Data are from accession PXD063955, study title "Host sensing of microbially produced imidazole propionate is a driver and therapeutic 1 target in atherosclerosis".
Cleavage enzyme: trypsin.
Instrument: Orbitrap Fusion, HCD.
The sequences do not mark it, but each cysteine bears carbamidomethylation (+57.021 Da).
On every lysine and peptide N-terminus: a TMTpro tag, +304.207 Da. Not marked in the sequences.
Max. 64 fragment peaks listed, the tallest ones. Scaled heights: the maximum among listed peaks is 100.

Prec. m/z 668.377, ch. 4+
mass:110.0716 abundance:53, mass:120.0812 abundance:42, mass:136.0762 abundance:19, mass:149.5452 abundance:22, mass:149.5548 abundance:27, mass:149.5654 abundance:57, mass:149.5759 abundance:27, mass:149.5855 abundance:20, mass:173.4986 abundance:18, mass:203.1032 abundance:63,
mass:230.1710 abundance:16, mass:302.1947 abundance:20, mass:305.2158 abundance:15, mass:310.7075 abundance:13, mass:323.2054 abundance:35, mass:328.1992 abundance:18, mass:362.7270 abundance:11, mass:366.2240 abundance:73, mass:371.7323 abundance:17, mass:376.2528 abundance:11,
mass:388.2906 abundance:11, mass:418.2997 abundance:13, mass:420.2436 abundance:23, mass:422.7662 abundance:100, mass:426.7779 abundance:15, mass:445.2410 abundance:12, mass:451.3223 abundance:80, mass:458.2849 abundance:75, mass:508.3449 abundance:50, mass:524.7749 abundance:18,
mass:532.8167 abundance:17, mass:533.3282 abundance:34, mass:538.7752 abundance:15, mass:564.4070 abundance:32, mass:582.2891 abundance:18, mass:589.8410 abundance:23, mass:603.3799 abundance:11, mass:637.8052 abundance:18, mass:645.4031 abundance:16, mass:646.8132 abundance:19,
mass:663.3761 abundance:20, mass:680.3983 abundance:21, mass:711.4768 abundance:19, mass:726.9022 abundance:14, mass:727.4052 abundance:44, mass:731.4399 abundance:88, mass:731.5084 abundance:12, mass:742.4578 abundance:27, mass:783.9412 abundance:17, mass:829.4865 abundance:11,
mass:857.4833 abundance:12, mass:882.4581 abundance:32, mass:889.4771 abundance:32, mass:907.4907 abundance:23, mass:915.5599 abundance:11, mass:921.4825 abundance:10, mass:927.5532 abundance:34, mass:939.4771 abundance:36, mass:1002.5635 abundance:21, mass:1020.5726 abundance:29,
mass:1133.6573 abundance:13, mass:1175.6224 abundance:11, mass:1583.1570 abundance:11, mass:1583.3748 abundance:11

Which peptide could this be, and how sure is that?
1. DKPDNFQLFQSPHGK (0.99)

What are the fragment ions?
451.3223 y1; 110.0716 immonium H; 508.3449 y2; 727.4052 b7(2+); 120.0812 immonium F; 323.2054 y3(2+); 742.4578 y4; 420.2436 b1; 589.8410 b5(2+); 663.3761 b6(2+); 371.7323 y4(2+); 532.8167 b4(2+); 783.9412 b8(2+); 645.4031 y3; 426.7779 b2(2+); 305.2158 intact tag; 857.4833 b9(2+); 829.4865 y5